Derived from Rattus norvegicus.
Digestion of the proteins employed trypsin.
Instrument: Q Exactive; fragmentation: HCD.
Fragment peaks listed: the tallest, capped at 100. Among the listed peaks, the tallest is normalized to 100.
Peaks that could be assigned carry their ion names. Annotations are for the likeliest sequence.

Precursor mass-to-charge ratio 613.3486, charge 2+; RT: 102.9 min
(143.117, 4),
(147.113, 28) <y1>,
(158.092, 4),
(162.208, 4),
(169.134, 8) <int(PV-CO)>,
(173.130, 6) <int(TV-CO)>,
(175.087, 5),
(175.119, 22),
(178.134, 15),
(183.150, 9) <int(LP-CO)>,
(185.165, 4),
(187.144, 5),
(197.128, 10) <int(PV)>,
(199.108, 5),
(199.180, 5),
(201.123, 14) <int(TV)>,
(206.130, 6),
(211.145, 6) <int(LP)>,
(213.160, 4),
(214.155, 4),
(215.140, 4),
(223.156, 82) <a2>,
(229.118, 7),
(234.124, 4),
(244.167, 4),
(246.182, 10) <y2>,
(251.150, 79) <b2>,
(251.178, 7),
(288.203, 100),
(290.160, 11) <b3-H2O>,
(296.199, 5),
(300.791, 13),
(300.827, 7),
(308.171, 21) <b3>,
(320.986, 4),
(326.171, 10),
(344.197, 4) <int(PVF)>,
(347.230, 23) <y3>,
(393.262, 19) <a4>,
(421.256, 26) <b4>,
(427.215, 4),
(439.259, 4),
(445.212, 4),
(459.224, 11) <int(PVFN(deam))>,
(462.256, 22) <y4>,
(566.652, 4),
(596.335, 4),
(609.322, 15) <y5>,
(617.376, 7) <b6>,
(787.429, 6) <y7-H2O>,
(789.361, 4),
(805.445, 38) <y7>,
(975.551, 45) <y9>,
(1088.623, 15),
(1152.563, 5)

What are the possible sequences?
HLGLPVFN(deam)TVK
Probability correct: 99%
Other contenders: -

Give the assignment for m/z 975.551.
The ion observed at m/z 975.551 is y9. It represents the last 9 residues (GLPVFNTVK), charge 1+.

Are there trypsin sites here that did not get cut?
No.

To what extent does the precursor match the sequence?
Calculated m/z 613.3506 implies an error of -3.3 ppm.

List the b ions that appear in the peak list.
b2, b3, b4 and b6.